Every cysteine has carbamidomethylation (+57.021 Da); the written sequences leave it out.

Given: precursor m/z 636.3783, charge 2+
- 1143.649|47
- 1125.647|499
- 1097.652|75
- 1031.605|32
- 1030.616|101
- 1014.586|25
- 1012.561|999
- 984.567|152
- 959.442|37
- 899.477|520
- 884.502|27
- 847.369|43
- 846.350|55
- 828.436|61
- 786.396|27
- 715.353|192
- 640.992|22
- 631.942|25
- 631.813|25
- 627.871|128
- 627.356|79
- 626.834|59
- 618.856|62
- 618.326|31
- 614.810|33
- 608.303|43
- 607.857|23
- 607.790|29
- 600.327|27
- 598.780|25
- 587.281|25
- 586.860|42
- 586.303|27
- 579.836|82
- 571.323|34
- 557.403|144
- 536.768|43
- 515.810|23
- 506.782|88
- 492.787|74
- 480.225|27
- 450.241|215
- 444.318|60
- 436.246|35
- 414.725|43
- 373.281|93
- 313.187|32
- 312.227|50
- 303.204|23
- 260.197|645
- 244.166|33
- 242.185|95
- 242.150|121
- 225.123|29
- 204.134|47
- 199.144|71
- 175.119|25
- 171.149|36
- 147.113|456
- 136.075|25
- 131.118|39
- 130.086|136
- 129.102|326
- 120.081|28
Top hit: LQAMRDIAILK
Probability: 99%
Next best: nothing close
Modified residues: none | Chemical formula: C56H102N16O15S | Calculated mass: 1270.7431 Da | Error: -0.8 ppm | Intensity explained: 79% | Backbone bonds with an ion: 9 of 10 | Measured neutral mass: 1270.742 Da | Order not shown by the fragments: M4-R5
Peak identities: 129.10: y(1)-H2O+ | 130.09: y(1)-NH3+ | 147.11: y(1)+ | 225.12: b(2)-NH3+ | 242.15: b(2)+ | 242.19: y(2)-H2O+ | 260.20: y(2)+ | 313.19: b(3)+ | 373.28: y(3)+ | 414.73: b(7)++ | 444.32: y(4)+ | 450.24: b(8)++ | 506.78: b(9)++ | 515.81: y(9)++ | 557.40: y(5)+ | 571.32: y(10)-NH3++ | 579.84: y(10)++ | 600.33: b(5)+ | 627.87: precursor-NH3++ | 715.35: b(6)+ | 828.44: b(7)+ | 899.48: b(8)+ | 984.57: a(9)+ | 1012.56: b(9)+ | 1030.62: y(9)+ | 1097.65: a(10)+ | 1125.65: b(10)+

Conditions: The sample: run type: standard. Ions fragmented via HCD. The sample consists of synthetic peptides.